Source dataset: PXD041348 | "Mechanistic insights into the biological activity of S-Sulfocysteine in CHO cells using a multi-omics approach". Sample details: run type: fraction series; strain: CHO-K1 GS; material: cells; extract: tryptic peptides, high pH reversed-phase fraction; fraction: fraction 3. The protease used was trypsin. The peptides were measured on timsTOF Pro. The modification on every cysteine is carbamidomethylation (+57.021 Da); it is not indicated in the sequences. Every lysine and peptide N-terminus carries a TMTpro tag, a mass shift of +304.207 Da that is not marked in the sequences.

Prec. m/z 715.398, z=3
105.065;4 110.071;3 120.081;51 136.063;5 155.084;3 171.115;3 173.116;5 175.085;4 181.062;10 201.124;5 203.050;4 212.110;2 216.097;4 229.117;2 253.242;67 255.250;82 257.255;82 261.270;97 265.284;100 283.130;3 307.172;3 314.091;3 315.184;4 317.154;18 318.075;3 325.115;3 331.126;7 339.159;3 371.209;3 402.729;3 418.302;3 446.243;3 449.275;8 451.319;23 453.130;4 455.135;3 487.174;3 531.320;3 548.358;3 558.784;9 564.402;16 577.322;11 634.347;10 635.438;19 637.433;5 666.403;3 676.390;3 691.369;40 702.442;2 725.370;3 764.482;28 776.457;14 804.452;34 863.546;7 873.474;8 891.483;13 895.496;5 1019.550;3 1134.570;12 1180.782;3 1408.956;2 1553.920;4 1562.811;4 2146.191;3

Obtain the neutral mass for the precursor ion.
2143.172 Da [(m/z − 1.00728) × 3].

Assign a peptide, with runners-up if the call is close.
GSQGGLSQDFVEALK
Estimated confidence: 99%

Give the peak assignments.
{"120.08": "F immonium", "331.13": "internal-SQD", "451.32": "y1", "564.40": "y2", "577.32": "b3", "634.35": "b4", "635.44": "y3", "691.37": "b5", "764.48": "y4", "776.46": "a6", "804.45": "b6", "863.55": "y5", "873.47": "b7-H2O", "891.48": "b7", "1019.55": "b8", "1134.57": "b9"}

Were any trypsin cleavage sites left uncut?
No site was missed.

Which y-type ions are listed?
y1, y2, y3, y4 and y5.

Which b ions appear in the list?
b3, b4, b5, b6, b7, b8 and b9.